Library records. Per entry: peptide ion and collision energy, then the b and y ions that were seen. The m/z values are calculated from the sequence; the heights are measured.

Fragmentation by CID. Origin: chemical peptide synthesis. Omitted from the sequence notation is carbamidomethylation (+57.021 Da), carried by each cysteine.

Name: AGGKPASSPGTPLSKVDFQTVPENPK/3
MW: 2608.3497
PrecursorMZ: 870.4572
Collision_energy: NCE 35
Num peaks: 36
314.182 30 b4
358.208 30 y3
456.743 10 y8++
482.272 20 b6
569.304 30 b7
584.304 370 y5
656.336 100 b8
668.865 20 b15++
683.372 60 y6
701.372 20 y12++
718.399 80 b16++
744.888 20 y13++
775.912 130 b17++
784.420 80 y7
810.410 20 b10
849.446 140 b18++
911.458 70 b11
912.479 80 y8
913.476 80 b19++
964.000 40 b20++
977.518 160 y18++
1013.534 290 b21++
1021.034 60 y19++
1059.547 100 y9
1062.060 30 b22++
1064.550 60 y20++
1100.068 20 y21++
1121.595 40 b13
1126.582 50 b23++
1148.595 999 y22++
1174.574 150 y10
1183.603 90 b24++
1208.627 30 b14
1273.642 80 y11
1488.769 10 y13
1698.906 10 y15

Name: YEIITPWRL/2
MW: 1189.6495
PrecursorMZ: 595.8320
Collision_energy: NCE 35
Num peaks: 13
288.203 30 y2
293.113 519 b2
406.197 450 b3
449.779 40 y7++
474.282 40 y3
519.281 300 b4
530.285 290 b8++
571.335 659 y4
620.329 250 b5
672.383 999 y5
785.467 629 y6
898.551 609 y7
903.461 30 b7

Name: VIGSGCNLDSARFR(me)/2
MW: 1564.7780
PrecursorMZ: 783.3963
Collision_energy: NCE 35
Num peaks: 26
270.181 10 b3
336.203 40 y2
357.213 10 b4
439.746 20 y7++
492.304 20 y3
496.767 40 y8++
563.341 30 y4
574.265 10 b6
576.783 50 y9++
605.293 60 y10++
615.798 20 b12++
648.809 70 y11++
650.373 999 y5
677.320 220 y12++
688.308 40 b7
689.333 20 b13++
733.862 60 y13++
765.400 500 y6
801.392 20 b8
878.484 30 y7
916.419 270 b9
992.527 20 y8
1209.579 10 y10
1230.590 60 b12
1353.633 10 y12
1377.658 90 b13

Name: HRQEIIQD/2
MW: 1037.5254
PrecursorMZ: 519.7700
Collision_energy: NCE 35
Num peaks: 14
262.103 110 y2
276.138 20 b4++
294.167 30 b2
332.680 70 b5++
375.187 120 y3
389.222 150 b6++
422.226 10 b3
453.251 999 b7++
488.271 20 y4
551.268 60 b4
664.353 210 b5
745.373 10 y6
777.437 400 b6
901.474 10 y7

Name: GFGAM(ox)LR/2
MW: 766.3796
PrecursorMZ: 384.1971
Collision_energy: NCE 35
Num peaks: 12
175.119 20 y1
205.097 320 b2
262.119 50 b3
282.152 70 y5++
288.203 40 y2
333.156 50 b4
355.686 50 y6++
435.238 80 y3
480.191 20 b5
506.276 70 y4
563.297 999 y5
593.275 20 b6

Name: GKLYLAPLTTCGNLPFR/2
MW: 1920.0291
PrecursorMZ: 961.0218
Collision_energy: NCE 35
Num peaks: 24
419.240 40 y3
462.271 20 b4
532.324 10 y4
533.261 30 y9++
575.355 60 b5
638.342 10 b12++
646.367 260 y5
703.389 20 y6
743.445 20 b7
751.905 10 b14++
856.529 40 b8
863.419 30 y7
868.464 20 y15++
932.511 190 y16++
1058.625 20 b10
1065.515 80 y9
1178.599 30 y10
1218.655 20 b11
1275.651 999 y11
1346.688 300 y12
1389.719 10 b13
1459.773 100 y13
1502.804 50 b14
1622.836 50 y14

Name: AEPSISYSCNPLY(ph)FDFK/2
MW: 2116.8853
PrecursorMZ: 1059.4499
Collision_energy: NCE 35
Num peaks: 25
409.208 20 y3
498.256 10 b5
556.277 100 y4
585.288 20 b6
748.351 30 b7
799.306 60 y5
835.383 20 b8
867.368 30 y13++
910.884 30 y14++
912.390 30 y6
959.410 999 y15++
995.414 40 b9
1009.443 100 y7
1023.931 20 y16++
1109.457 30 b10
1123.486 70 y8
1206.510 10 b11
1283.517 20 y9
1319.594 30 b12
1370.549 160 y10
1533.612 50 y11
1562.623 80 b13
1620.644 140 y12
1709.692 20 b14
1824.719 20 b15

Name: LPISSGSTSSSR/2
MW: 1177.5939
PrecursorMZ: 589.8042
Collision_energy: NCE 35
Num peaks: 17
211.144 130 b2
262.151 10 y2
324.228 80 b3
349.183 50 y3
411.260 80 b4
436.215 50 y4
484.736 40 y10++
498.292 40 b5
533.262 999 y11++
537.263 80 y5
555.314 30 b6
624.295 90 y6
681.316 250 y7
768.348 350 y8
855.380 659 y9
968.464 270 y10
1065.517 30 y11